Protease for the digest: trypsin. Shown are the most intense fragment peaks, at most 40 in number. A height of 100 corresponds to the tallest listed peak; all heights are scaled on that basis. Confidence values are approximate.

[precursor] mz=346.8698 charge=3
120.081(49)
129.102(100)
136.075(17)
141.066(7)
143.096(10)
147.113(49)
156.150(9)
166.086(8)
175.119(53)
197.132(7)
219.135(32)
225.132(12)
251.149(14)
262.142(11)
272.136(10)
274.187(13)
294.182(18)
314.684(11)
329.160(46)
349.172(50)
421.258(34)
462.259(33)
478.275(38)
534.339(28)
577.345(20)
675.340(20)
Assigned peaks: 129.10 y1-H2O, 147.11 y1, 166.09 y3-H2O^2, 251.15 b2, 262.14 y2, 349.17 y3, 421.26 b4, 462.26 y4, 478.28 b5, 577.35 b6
Assignment: IHGLGVLSDK
Confidence: firm, 99%
Precursor error: +0.6 ppm; Backbone bonds with an ion: 7 of 9; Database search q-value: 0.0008; Measured neutral mass: 1037.588 Da; Residues the ladder does not order: I1-H2, G3-L4